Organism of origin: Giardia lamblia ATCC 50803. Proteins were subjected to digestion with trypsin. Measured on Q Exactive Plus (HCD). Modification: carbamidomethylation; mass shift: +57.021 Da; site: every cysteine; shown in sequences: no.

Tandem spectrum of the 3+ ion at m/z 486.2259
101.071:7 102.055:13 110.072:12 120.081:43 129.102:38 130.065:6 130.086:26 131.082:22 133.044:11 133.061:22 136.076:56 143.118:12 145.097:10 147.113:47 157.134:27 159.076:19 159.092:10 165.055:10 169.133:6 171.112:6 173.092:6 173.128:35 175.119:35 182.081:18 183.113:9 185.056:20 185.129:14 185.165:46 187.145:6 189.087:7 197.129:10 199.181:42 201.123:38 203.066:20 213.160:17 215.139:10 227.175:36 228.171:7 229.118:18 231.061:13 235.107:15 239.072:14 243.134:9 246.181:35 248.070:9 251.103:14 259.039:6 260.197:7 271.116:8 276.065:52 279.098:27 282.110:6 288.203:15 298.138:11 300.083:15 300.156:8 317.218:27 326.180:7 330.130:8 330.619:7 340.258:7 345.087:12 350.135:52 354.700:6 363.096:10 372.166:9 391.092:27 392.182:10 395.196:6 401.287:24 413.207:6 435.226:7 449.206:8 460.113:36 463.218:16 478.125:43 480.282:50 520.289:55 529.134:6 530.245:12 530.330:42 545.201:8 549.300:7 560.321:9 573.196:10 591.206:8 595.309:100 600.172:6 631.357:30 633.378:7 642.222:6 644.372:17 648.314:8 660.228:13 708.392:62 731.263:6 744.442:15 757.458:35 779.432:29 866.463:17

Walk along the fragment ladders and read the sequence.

For the precursor at m/z 486.2259 in charge state 3+, the neutral mass is 1455.656 Da.

Here is the y series, read from the C-terminus and starting from water plus a proton (19.018):
y1 147.113: +128.095 = K
y2 246.181: +99.068 = V
y3 317.218: +71.037 = A
y4 480.282: +163.064 = Y
y5 595.309: +115.027 = D
y6 708.392: +113.083 = L/I
y7 779.432: +71.040 = A
y8 866.463: +87.031 = S
The last y ion falls 590.20 short of MH+, which corresponds to an open gap

b series | from N-terminus | start H+ (1.007):
b2 276.065: +275.058 = possibly C(+57.02) + D
b3 391.092: +115.027 = D
b4 478.125: +87.033 = S
b5 591.206: +113.081 = L/I

Combined: [275.058]DSLSALDYAVK. These steps give only the mass of each gap. L = Leu or Ile.

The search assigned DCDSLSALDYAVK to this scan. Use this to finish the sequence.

275.058: DC(cam), 275.058 by calculation
The peptide's calculated mass is 1455.655 Da.

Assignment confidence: 0.99
Peak assignments: 595.309 [y(5)+]; 708.392 [y(6)+]; 136.076 [imm(Y)]; 276.065 [b(2)+]; 350.135 [int(DYA)]; 480.282 [y(4)+]; 147.113 [y(1)+]; 478.125 [b(4)+]; 129.102 [y(1)-H2O+]; 460.113 [b(4)-H2O+]; 246.181 [y(2)+]; 779.432 [y(7)+]; 391.092 [b(3)+]; 317.218 [y(3)+]; 130.086 [y(1)-NH3+]; 866.463 [y(8)+]; 463.218 [int(ALDY)]; 660.228 [b(6)-H2O+]; 133.044 [imm(C(cam))]; 573.196 [b(5)-H2O+]; 363.096 [a(3)+]; 392.182 [int(LDY)]; 248.070 [a(2)+]; 300.156 [int(ALD)]; 449.206 [int(DYAV)]; 591.206 [b(5)+]; 228.171 [y(2)-H2O+]; 354.700 [y(6)++]; 731.263 [b(7)-H2O+]